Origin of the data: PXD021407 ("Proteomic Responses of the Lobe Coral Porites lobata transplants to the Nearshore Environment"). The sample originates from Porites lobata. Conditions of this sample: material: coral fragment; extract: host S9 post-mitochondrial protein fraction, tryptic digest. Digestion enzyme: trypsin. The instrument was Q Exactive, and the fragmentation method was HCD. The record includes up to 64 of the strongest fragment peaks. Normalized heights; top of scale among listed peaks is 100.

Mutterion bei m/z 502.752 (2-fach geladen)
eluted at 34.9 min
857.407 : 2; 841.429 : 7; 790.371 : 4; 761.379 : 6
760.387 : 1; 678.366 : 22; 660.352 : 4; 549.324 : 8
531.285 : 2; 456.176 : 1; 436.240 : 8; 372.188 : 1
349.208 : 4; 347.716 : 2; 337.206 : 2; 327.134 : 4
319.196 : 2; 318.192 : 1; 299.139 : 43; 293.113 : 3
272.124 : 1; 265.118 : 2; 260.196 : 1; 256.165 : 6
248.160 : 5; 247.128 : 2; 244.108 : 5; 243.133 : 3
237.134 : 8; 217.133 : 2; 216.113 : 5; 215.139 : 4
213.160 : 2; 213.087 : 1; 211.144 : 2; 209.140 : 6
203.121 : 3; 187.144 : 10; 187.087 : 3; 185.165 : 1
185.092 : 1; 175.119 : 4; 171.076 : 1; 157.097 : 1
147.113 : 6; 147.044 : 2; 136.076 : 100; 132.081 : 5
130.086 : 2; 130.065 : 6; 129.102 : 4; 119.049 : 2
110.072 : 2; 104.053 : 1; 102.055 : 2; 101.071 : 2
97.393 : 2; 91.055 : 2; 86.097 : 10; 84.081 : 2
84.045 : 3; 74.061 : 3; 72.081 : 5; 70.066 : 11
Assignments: 74.061 (Imm-T), 84.045 (Imm-E-H2O), 84.081 (Imm-K-NH3), 86.097 (Imm-L/I), 102.055 (Imm-E), 129.102 (y(1)-H2O), 130.086 (y(1)-NH3), 136.076 (Imm-Y), 147.113 (y(1)), 215.139 (EI-CO internal), 243.133 (EI internal), 248.160 (y(2)), 265.118 (YE-CO internal), 293.113 (YE internal), 299.139 (a(2)), 327.134 (b(2)), 349.208 (y(3)), 436.240 (y(4)), 456.176 (b(3)), 549.324 (y(5)), 660.352 (y(6)-H2O), 678.366 (y(6)), 841.429 (y(7))
Likeliest peptide: YYEISTTK (99%)
Modifications: none
Elemental formula: C46H69N9O16
Matched intensity: 66%
Neutral mass: 1003.489 Da
Specificity: one end was not made by the enzyme
Residues the ladder does not order: none